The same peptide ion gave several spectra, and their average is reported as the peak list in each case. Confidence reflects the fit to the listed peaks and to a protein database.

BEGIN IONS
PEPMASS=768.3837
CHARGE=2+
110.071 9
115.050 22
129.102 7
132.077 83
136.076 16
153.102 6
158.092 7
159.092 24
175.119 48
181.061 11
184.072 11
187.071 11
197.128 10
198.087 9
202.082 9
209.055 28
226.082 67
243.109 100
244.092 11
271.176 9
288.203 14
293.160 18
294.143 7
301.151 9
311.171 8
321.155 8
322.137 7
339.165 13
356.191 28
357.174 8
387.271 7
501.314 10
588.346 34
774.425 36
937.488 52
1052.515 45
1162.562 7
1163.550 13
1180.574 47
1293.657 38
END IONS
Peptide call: NQLQDYWSNVIR (0.99)
PTMs: none
Matched intensity: 73%
Residues the ladder does not order: N1-Q2
Peaks accounted for: 175.119 (y1); 288.203 (y2); 387.271 (y3); 501.314 (y4); 588.346 (y5); 774.425 (y6); 937.488 (y7); 1052.515 (y8); 1180.574 (y9); 1293.657 (y10); 243.109 (b2); 356.191 (b3); 158.092 (y1-NH3); 271.176 (y2-NH3); 1162.562 (y9-H2O); 1163.550 (y9-NH3); 226.082 (b2-NH3); 339.165 (b3-NH3); 184.072 (SN-H2O internal); 202.082 (SN internal); 244.092 (QD internal); 301.151 (SNV internal); 357.174 (LQD internal); 136.076 (imm Y); 159.092 (imm W)

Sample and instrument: The sample was prepared from Escherichia coli. Which fragmentation method? HCD.